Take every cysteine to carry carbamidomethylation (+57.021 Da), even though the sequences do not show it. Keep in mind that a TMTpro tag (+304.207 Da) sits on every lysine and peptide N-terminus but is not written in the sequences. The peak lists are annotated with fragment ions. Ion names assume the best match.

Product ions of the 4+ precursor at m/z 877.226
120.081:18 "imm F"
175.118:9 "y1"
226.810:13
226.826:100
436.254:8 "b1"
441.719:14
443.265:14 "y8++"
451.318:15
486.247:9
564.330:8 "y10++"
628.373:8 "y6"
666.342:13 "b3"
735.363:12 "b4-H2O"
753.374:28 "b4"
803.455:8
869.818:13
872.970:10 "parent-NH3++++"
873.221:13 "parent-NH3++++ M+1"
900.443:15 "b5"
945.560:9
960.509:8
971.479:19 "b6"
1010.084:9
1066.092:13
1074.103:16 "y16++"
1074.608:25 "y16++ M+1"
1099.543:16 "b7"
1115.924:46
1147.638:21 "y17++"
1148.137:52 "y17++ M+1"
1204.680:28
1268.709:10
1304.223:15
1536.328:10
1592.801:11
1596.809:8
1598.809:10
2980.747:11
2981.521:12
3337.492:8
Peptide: MTESFAQLFEESLKEIETRPGSIVR - 0.99
Chemical formula: C143[13C]14H255N35[15N]4O48S | Bonds covered: 12 of 24 | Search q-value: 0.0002 | Neutral mass: 3504.875 Da

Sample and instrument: Protease: trypsin. Spectrometer: Orbitrap Fusion Lumos.